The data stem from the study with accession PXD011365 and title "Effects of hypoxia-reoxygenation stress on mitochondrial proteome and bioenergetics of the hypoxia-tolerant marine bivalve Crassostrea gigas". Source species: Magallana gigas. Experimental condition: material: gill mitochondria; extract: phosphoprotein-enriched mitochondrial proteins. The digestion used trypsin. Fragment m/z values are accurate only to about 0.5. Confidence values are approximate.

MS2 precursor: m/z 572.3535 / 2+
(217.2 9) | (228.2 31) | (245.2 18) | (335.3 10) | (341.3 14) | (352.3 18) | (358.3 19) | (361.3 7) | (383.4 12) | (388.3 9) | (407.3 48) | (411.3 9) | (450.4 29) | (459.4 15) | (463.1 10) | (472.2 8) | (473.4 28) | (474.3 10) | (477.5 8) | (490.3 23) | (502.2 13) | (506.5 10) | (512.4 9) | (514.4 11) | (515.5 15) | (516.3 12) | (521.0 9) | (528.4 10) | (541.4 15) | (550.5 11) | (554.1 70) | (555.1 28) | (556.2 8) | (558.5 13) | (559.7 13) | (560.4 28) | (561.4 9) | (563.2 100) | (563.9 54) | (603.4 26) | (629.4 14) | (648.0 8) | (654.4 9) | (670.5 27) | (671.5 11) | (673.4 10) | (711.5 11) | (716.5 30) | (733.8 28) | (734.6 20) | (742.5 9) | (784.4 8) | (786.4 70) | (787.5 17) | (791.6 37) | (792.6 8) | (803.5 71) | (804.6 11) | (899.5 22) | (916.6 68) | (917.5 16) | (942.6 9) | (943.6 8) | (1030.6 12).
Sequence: INLSLLELTK [near certain]
Mods: none; Formula: C52H94N12O16; Monoisotopic mass: 1142.6911 Da; Mass error: +1.2 ppm; Explained intensity: 34%; Cleavages seen: 7 of 9; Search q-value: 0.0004; Neutral mass: 1142.692 Da
Matched peaks: 228.2 = b2, 341.3 = b3, 361.3 = y3, 411.3 = b4-NH3, 472.2 = y4-H2O, 490.3 = y4, 541.4 = b5, 563.2 = p-H2O^2+, 603.4 = y5, 654.4 = b6, 716.5 = y6, 803.5 = y7, 804.6 = y7 isotope, 916.6 = y8, 917.5 = y8 isotope, 1030.6 = y9